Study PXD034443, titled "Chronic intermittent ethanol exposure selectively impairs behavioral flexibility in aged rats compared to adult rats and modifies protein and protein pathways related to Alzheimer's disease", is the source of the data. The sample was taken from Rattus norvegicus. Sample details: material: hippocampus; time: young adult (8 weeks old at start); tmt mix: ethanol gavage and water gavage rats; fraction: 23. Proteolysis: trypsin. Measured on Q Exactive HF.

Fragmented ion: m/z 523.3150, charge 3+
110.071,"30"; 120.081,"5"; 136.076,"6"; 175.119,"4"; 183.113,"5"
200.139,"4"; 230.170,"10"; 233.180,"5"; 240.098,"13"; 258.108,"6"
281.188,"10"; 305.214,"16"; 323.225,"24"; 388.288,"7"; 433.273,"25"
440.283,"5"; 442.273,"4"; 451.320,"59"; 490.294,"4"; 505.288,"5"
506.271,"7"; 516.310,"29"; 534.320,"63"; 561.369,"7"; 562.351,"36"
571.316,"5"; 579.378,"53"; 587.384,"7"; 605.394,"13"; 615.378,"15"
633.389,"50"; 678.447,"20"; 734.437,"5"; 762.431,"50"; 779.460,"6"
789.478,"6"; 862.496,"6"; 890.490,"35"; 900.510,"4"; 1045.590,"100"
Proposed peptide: [+304.2071]-QTVEQVQK[+304.2071]
Confidence: secure
Modifications: a TMTpro tag on the N-terminus and a TMTpro tag on K8 | Share of listed intensity explained: 66% | Bond coverage: 7 of 7 | Protein: PHD finger protein 24 (Phf24, A0A8I6GMB9) | Organism: Rattus norvegicus | Order not fixed by the main ion series: none
Labelled peaks: 240.098 int(EQ-18), 258.108 int(EQ), 305.214 cleaved tag, 433.273 b1, 451.320 y1, 516.310 b2-18, 534.320 b2, 561.369 y2-18, 562.351 y2-17, 579.378 y2, 605.394 a3, 615.378 b3-18, 633.389 b3, 678.447 y3, 734.437 a4, 762.431 b4, 789.478 y4-17, 862.496 a5, 890.490 b5